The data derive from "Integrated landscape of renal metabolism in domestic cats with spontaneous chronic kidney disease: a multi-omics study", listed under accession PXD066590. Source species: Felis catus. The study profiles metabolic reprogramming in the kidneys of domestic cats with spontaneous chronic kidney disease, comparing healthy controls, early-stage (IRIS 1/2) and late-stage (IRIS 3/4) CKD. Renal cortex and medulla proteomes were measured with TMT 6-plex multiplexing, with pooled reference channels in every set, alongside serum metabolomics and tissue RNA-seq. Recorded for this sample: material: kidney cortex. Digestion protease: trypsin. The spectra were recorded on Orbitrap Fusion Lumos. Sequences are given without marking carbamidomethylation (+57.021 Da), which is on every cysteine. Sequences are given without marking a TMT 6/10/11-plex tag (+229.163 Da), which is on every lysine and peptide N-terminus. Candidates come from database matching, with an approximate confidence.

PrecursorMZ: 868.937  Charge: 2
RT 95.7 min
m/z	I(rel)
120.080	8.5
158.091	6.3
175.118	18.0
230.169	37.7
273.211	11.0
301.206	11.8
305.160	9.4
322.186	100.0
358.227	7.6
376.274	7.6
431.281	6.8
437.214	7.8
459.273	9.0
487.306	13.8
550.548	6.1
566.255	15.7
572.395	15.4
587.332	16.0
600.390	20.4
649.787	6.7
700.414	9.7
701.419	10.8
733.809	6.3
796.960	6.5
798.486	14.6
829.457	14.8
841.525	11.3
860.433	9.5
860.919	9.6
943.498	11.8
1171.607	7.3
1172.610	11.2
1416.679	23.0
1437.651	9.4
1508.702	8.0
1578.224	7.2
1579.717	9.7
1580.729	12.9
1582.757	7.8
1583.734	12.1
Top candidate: AGTQIENIDEDFR (confidence 99%)
Mods: only the fixed ones; Formula: C71[13C]4H118N19[15N]O27; Matched intensity: 56%; Cleavages seen: 11 of 12; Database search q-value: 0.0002; Protein match: Actinin alpha 4 (ACTN4, A0ABI8AA22); Protein positions: 180-192; Order not fixed by the main ion series: I8-D9
What each peak is: 322.186: y2, 230.169: whole tag, 175.118: y1, 587.332: b4, 566.255: y4, 829.457: b6, 301.206: b1, 943.498: b7, 273.211: a1, 700.414: b5, 305.160: y2-NH3, 459.273: b3, 120.080: immonium F, 437.214: y3, 358.227: b2, 1171.607: b9, 431.281: a3, 158.091: y1-NH3